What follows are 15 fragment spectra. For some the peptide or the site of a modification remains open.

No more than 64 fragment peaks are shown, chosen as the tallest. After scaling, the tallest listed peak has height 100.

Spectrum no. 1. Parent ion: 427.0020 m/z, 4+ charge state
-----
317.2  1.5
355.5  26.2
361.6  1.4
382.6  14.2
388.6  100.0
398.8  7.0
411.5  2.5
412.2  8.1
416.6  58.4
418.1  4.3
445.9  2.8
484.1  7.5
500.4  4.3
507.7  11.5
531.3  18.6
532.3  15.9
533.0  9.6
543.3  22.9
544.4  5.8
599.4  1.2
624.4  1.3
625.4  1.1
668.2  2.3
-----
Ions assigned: 484.1: y8 2+, 355.5: y9 3+, 388.6: y10 3+, 668.2: y12 2+, 445.9: y12 3+, 507.7: y14 3+, 531.3: y15 3+, 543.3: b6, 412.2: b9-H2O 2+ or b9-NH3 2+, 544.4: b6 iso1
Possible peptides:
1) [Carbamyl]-AAGKGDVPTKRPPVLR - very low
2) AAGK[Carbamyl]GDVPTKRPPVLR - very low
The doubt is over which residue is modified.

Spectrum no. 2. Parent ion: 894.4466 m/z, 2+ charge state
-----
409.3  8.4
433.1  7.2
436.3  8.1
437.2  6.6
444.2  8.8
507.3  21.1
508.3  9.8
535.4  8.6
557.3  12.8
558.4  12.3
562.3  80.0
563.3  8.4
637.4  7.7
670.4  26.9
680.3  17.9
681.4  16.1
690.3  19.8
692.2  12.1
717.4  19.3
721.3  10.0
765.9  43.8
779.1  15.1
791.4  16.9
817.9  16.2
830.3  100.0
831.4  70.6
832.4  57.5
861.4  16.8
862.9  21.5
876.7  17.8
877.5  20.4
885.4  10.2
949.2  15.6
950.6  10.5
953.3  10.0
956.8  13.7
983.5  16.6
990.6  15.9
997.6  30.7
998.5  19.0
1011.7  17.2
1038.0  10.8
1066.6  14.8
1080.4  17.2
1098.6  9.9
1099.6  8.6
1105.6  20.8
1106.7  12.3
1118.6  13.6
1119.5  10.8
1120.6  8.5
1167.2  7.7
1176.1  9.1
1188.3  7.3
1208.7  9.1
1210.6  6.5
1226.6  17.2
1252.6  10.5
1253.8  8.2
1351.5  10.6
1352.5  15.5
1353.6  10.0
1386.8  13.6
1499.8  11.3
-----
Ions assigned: 562.3: y4, 690.3: y5, 791.4: y6, 990.6: y8, 1118.6: y9, 444.2: b3, 557.3: b4, 670.4: b5, 997.6: b8, 1098.6: b9, 1226.6: b10, 1386.8: b11, 1499.8: b12, 885.4: prec-H2O 2+, 563.3: y4 iso1, 998.5: b8 iso1, 1099.6: b9 iso1, 1119.5: y9 iso1
Possible peptides:
1) [Carbamyl]-WDVLIQQATQC[Carbamidomethyl]LNR - high
Modifications: carbamylation on the N-terminus and carbamidomethylation on C11 | Mass error: +0.1 ppm | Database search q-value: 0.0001

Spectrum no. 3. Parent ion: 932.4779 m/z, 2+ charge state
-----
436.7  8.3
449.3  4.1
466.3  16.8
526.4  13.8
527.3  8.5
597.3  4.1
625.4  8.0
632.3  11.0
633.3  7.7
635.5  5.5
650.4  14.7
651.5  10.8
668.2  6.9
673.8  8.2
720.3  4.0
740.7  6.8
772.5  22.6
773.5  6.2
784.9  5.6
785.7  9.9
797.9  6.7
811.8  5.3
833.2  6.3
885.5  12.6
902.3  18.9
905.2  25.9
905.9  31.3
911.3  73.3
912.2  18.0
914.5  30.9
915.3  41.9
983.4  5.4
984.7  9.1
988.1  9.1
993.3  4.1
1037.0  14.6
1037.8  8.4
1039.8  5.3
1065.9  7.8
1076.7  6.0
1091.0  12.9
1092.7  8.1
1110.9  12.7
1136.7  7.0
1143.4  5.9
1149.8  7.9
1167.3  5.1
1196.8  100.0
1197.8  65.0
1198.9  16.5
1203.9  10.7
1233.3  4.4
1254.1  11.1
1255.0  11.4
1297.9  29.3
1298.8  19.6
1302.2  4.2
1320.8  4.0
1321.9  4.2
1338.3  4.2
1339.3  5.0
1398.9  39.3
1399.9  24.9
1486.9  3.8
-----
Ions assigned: 526.4: y4, 625.4: y5, 772.5: y6, 885.5: y7, 984.7: y8, 1196.8: y10, 1297.9: y11, 1398.9: y12, 466.3: b3, 1092.7: b9, 449.3: b3-NH3, 650.4: b5-H2O, 1320.8: b11-H2O, 1321.9: b11-NH3, 773.5: y6 iso1, 1197.8: y10 iso1, 1298.8: y11 iso1, 1399.9: y12 iso1
Possible peptides:
1) [Carbamyl]-MYKTTPDVIFVFGFR - moderate
2) MYK[Carbamyl]TTPDVIFVFGFR - very low
The doubt is over which residue is modified.

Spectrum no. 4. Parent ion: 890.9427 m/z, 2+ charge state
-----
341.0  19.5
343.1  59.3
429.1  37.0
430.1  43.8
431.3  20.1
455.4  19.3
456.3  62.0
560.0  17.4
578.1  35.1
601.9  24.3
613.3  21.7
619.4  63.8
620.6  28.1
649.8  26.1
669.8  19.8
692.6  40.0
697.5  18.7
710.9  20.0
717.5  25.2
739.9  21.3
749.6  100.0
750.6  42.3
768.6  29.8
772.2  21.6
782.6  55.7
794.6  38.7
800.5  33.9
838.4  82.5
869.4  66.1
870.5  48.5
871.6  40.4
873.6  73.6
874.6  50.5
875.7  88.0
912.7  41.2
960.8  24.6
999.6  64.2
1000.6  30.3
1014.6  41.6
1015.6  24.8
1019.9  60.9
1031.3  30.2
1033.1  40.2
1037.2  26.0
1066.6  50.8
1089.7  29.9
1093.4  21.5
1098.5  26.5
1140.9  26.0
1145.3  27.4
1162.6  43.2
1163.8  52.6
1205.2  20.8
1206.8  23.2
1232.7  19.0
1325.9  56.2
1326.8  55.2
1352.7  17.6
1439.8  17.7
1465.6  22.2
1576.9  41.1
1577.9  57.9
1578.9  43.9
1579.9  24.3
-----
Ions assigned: 692.6: y6, 749.6: y7, 912.7: y8, 999.6: y9, 1162.6: y10, 1325.9: y11, 343.1: b3, 456.3: b4, 619.4: b5, 782.6: b6, 869.4: b7, 1089.7: b9, 1577.9: b13, 710.9: y12-H2O 2+, 620.6: b5 iso1, 750.6: y7 iso1, 1000.6: y9 iso1, 1326.8: y11 iso1, 1578.9: b13 iso1
Possible peptides:
1) [Carbamyl]-DLAIYYSYGDFLLGK - high
Modifications: carbamylation on the N-terminus | Mass error: -0.6 ppm | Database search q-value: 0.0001

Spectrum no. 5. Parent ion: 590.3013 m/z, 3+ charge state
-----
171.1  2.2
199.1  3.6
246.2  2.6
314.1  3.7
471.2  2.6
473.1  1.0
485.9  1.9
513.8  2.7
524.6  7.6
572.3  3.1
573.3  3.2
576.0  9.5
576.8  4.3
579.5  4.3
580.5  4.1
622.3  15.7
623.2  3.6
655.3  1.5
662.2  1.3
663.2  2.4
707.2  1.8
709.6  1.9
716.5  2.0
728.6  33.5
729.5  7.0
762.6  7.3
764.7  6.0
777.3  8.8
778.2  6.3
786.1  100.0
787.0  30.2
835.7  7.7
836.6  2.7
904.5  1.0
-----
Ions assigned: 246.2: y2, 728.6: y11 2+, 786.1: y12 2+, 835.7: y13 2+, 199.1: b2, 314.1: b3, 762.6: b12 2+, 171.1: a2, 777.3: y12-H2O 2+ or y12-NH3 2+
Possible peptides:
1) VVDPFSK[Carbamyl]KDWYDVK - very low
2) VVDPFSKK[Carbamyl]DWYDVK - very low
The doubt is over which residue is modified.

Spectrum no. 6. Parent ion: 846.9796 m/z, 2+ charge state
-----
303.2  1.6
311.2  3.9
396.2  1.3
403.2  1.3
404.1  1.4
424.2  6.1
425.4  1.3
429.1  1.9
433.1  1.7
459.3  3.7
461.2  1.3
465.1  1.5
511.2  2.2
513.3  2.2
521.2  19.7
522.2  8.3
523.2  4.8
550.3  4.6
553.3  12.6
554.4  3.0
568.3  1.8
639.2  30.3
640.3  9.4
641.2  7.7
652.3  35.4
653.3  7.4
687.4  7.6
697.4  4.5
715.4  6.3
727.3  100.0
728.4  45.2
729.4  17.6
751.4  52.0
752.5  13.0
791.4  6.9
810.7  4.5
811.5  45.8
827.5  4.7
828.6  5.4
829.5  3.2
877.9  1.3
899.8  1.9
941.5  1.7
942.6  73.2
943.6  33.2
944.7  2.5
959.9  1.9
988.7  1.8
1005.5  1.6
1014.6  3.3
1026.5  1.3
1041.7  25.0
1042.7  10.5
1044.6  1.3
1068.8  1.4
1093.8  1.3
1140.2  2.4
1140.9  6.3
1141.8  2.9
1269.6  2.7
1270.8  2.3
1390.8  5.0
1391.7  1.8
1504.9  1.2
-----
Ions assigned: -
Possible peptides: unidentified

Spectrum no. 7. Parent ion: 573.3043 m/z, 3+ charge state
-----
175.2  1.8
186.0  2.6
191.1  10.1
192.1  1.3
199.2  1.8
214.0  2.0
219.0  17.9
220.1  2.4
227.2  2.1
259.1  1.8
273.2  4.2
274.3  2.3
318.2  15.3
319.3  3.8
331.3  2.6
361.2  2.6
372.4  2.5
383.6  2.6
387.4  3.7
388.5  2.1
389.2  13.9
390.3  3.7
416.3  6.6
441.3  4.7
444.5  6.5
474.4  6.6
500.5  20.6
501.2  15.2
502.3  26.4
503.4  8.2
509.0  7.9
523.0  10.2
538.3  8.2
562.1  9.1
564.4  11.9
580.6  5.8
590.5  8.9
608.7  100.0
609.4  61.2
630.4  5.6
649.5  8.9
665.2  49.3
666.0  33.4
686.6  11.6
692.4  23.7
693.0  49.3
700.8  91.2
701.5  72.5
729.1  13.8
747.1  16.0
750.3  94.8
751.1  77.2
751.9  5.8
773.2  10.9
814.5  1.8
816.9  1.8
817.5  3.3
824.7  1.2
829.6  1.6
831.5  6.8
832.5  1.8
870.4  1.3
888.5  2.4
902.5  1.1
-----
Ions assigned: 630.4: y5, 444.5: y7 2+, 608.7: y11 2+, 686.6: y13 2+, 750.3: y14 2+, 219.0: b2, 831.5: b9, 416.3: b9 2+, 191.1: a2, 832.5: b9 iso1
Possible peptides:
1) AM[Oxidation]QGVSLAGKELERGR - very low

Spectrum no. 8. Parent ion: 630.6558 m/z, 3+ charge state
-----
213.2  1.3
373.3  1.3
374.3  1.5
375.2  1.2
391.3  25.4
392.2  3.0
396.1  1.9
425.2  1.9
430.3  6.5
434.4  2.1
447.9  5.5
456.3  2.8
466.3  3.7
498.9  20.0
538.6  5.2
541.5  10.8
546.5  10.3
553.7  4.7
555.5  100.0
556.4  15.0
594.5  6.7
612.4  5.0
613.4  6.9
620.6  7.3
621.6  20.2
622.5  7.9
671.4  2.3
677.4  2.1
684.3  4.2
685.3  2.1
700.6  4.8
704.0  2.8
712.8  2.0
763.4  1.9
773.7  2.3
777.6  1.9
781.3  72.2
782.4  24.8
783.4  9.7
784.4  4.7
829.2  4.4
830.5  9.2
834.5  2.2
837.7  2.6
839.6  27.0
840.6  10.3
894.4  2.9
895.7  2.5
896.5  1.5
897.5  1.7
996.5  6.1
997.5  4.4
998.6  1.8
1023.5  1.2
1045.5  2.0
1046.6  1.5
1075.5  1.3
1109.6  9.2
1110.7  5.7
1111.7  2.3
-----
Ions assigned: 466.3: y3, 684.3: y5, 781.3: y6, 391.3: y6 2+, 894.4: y7, 447.9: y7 2+, 1023.5: y8, 839.6: y14 2+, 456.3: b4, 434.4: b8 2+, 996.5: b9, 498.9: b9 2+, 1109.6: b10, 555.5: b10 2+, 712.8: b13 2+, 830.5: y14-H2O 2+, 546.5: b10-H2O 2+, 685.3: y5 iso1, 782.4: y6 iso1, 997.5: b9 iso1, 1110.7: b10 iso1
Possible peptides:
1) VLSRPN[Deamidated]AQELPSMYQR - moderate
2) VLSRPNAQ[Deamidated]ELPSMYQR - very low
The doubt is over which residue is modified.

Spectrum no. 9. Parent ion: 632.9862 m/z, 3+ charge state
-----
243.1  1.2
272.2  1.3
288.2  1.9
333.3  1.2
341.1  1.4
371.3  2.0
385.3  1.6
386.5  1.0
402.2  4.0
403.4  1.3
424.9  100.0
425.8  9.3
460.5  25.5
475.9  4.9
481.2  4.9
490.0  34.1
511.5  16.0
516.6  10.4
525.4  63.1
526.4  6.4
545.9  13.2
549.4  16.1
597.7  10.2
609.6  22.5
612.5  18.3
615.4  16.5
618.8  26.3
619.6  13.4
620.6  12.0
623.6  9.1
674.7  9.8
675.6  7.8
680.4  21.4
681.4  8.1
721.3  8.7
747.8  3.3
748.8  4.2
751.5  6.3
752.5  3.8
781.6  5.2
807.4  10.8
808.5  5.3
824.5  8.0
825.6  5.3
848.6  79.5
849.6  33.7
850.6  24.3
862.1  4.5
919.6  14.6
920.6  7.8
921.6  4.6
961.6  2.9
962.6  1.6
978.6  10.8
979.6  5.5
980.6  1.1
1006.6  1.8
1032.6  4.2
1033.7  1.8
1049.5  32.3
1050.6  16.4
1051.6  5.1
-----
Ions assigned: 288.2: y2, 549.4: y4, 680.4: y5, 751.5: y6, 848.6: y7, 424.9: y7 2+, 919.6: y8, 460.5: y8 2+, 545.9: y9 2+, 807.4: b6, 978.6: b7, 490.0: b7 2+, 1049.5: b8, 525.4: b8 2+, 609.6: b10 2+, 674.7: b11 2+, 862.1: b14 2+, 961.6: b7-NH3, 1032.6: b8-NH3, 516.6: b8-H2O 2+, 681.4: y5 iso1, 752.5: y6 iso1, 808.5: b6 iso1, 849.6: y7 iso1, 920.6: y8 iso1, 962.6: b7-NH3 iso1, 979.6: b7 iso1, 1033.7: b8-NH3 iso1, 1050.6: b8 iso1
Possible peptides:
1) KDWYDVK[Carbamyl]APAMFNIR - high
Modifications: carbamylation on K7 | Mass error: +0.8 ppm

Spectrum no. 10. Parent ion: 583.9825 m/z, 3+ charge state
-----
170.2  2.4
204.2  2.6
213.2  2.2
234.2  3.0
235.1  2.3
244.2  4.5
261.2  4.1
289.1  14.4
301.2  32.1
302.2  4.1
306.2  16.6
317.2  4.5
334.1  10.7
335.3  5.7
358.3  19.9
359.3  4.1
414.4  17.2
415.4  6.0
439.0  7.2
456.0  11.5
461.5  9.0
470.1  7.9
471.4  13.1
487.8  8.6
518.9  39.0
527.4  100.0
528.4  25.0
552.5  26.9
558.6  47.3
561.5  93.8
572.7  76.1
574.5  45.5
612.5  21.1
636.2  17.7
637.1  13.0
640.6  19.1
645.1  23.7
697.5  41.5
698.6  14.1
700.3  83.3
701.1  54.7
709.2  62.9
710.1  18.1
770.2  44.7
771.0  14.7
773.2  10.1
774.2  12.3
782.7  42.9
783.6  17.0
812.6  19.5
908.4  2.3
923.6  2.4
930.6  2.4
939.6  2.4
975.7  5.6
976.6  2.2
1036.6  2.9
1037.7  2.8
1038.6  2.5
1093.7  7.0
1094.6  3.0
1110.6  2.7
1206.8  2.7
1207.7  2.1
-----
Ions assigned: 204.2: y2, 301.2: y3, 414.4: y4, 527.4: y5, 640.6: y6, 697.5: y7, 812.6: y8, 975.7: y9, 645.1: y11 2+, 709.2: y12 2+, 782.7: y13 2+, 334.1: b2, 1110.6: b8, 612.5: b9 2+, 774.2: b12 2+, 1036.6: b7-NH3, 306.2: a2, 415.4: y4 iso1, 528.4: y5 iso1, 698.6: y7 iso1, 976.6: y9 iso1
Possible peptides:
1) WFQQK[Carbamidomethyl]YDGIILPGK - low

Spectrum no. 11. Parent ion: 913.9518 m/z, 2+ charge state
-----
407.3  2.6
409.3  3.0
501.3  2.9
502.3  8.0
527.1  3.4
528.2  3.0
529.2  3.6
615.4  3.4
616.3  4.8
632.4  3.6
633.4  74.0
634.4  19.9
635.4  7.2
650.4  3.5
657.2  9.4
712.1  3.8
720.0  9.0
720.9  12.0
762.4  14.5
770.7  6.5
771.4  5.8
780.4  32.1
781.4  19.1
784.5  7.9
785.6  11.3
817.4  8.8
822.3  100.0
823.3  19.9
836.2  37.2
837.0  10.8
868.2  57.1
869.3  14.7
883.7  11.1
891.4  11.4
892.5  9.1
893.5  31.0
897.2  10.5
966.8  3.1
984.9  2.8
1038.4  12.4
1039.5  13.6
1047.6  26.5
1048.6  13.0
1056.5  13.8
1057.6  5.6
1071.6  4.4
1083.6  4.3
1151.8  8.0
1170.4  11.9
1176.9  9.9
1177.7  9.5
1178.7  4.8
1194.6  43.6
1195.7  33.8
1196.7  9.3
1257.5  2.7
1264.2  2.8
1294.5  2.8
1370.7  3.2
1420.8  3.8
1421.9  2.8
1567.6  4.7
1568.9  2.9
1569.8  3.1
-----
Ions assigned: 407.3: y3, 633.4: y5, 780.4: y6, 1056.5: y8, 1170.4: y9, 1569.8: y13, 785.6: y13 2+, 836.2: y14 2+, 771.4: b7, 1047.6: b9, 1194.6: b10, 1420.8: b12, 1567.6: b13, 615.4: y5-H2O, 616.3: y5-NH3, 762.4: y6-H2O, 891.4: y7-H2O, 1038.4: y8-H2O, 1039.5: y8-NH3, 634.4: y5 iso1, 781.4: y6 iso1, 1048.6: b9 iso1, 1057.6: y8 iso1, 1195.7: b10 iso1, 1421.9: b12 iso1
Possible peptides:
1) [Carbamyl]-LTGKDVNFEFPEFQL - high
Modifications: carbamylation on the N-terminus | Mass error: +0.2 ppm | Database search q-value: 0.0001

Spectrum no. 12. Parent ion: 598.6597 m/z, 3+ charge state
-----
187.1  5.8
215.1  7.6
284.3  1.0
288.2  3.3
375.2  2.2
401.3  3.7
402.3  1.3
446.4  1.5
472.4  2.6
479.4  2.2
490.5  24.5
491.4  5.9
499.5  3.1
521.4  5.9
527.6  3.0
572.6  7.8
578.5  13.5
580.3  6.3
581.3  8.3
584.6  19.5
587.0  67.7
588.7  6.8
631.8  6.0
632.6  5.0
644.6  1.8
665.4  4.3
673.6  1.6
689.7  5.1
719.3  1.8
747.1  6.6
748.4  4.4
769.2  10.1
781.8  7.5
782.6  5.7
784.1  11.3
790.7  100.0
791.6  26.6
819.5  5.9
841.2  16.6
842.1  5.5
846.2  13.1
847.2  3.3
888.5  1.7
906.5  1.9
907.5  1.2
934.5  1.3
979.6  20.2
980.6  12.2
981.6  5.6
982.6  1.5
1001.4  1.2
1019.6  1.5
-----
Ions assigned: 665.4: y5, 906.5: y7, 631.8: y10 2+, 689.7: y11 2+, 747.1: y12 2+, 790.7: y13 2+, 841.2: y14 2+, 215.1: b2, 888.5: b8, 187.1: a2, 907.5: y7 iso1
Possible peptides:
1) LTSDDVKEQIYK[Carbamyl]LAK - low
2) LTSDDVKEQIYKLAK[Carbamyl] - very low
The doubt is over which residue is modified.

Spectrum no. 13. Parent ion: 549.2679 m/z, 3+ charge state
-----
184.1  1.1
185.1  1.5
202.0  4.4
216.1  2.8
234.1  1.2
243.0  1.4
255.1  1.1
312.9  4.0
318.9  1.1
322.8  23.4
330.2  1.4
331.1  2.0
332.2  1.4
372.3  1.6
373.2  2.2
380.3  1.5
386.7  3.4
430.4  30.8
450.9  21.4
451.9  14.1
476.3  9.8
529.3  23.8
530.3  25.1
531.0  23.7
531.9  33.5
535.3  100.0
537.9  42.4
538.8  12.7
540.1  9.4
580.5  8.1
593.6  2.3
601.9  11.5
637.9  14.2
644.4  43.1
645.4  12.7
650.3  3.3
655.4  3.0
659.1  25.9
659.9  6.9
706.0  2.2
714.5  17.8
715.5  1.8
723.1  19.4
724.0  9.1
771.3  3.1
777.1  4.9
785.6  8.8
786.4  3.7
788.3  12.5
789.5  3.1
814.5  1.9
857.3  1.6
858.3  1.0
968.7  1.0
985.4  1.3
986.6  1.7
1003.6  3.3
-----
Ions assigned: 373.2: y3, 644.4: y6, 322.8: y6 2+, 386.7: y7 2+, 430.4: y8 2+, 601.9: y11 2+, 659.1: y12 2+, 723.1: y13 2+, 202.0: b2, 529.3: y5-H2O, 530.3: y5-NH3, 655.4: b6-NH3, 645.4: y6 iso1
Possible peptides:
1) SNQNGK[Carbamyl]DSKPSSTPR - high
Modifications: carbamylation on K6 | Mass error: +0.2 ppm | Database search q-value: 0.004

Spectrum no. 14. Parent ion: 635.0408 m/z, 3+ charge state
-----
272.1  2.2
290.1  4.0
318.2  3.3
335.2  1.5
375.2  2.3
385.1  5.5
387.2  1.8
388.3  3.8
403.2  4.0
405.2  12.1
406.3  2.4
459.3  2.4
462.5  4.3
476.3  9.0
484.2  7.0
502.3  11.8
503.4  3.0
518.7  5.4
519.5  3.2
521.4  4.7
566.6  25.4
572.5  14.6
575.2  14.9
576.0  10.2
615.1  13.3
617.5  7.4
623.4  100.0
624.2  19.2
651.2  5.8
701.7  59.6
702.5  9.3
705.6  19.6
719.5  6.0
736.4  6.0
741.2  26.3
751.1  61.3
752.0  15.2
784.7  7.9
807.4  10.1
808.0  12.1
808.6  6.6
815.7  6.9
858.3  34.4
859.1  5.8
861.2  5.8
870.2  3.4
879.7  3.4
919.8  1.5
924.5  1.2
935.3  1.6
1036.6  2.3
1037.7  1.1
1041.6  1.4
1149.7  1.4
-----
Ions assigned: 318.2: y2, 405.2: y3, 476.3: y4, 623.4: y5, 736.4: y6, 651.2: y11 2+, 701.7: y12 2+, 751.1: y13 2+, 808.0: y14 2+, 858.3: y15 2+, 572.5: y15 3+, 290.1: b3, 403.2: b4, 502.3: b5, 459.3: y4-NH3, 719.5: y6-NH3, 272.1: b3-H2O, 385.1: b4-H2O, 484.2: b5-H2O, 1036.6: b10-H2O, 705.6: b13-H2O 2+, 741.2: b14-H2O 2+, 870.2: b16-H2O 2+, 375.2: a4, 406.3: y3 iso1, 503.4: b5 iso1, 1037.7: b10-H2O iso1
Possible peptides:
1) GMTLVTPLQLLLFASK[Carbamyl]K - high
Modifications: carbamylation on K16 | Mass error: -0.4 ppm | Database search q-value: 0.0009

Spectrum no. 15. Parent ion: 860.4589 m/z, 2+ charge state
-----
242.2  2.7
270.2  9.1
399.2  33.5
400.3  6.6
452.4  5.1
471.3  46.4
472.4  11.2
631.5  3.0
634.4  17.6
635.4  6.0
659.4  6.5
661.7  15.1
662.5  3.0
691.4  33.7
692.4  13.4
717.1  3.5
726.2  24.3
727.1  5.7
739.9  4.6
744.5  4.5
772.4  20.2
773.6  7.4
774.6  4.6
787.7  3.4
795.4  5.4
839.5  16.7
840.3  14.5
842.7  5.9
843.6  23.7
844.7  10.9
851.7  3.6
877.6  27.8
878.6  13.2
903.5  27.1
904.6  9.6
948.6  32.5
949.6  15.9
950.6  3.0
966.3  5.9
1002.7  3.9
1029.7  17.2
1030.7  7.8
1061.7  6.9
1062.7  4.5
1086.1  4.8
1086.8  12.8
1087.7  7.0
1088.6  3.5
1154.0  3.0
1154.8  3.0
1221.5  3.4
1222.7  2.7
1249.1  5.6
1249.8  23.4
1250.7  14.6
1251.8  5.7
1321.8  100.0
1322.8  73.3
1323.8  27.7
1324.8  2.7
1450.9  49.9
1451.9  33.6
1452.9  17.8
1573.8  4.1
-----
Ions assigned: 471.3: y4, 634.4: y5, 691.4: y6, 877.6: y7, 948.6: y8, 1061.7: y9, 1321.8: y11, 661.7: y11 2+, 1450.9: y12, 726.2: y12 2+, 270.2: b2, 399.2: b3, 659.4: b5, 772.4: b6, 843.6: b7, 1029.7: b8, 1086.8: b9, 1249.8: b10, 1573.8: b13, 631.5: a5, 744.5: a6, 851.7: prec-H2O 2+, 400.3: b3 iso1, 472.4: y4 iso1, 635.4: y5 iso1, 692.4: y6 iso1, 773.6: b6 iso1, 844.7: b7 iso1, 878.6: y7 iso1, 949.6: y8 iso1, 1030.7: b8 iso1, 1062.7: y9 iso1, 1087.7: b9 iso1, 1250.7: b10 iso1, 1322.8: y11 iso1, 1451.9: y12 iso1
Possible peptides:
1) [Carbamidomethyl]-IVEPYIAWGYPNLK - moderate

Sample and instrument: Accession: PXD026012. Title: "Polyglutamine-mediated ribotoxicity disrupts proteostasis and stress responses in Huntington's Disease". The study's record names Homo sapiens and Mus musculus. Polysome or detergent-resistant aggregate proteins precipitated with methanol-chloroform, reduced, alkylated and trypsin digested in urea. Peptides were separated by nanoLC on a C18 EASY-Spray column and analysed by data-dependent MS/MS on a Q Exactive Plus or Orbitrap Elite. Proteins were proteolysed with trypsin. Low-resolution MS/MS; allow 0.5 m/z on fragment masses.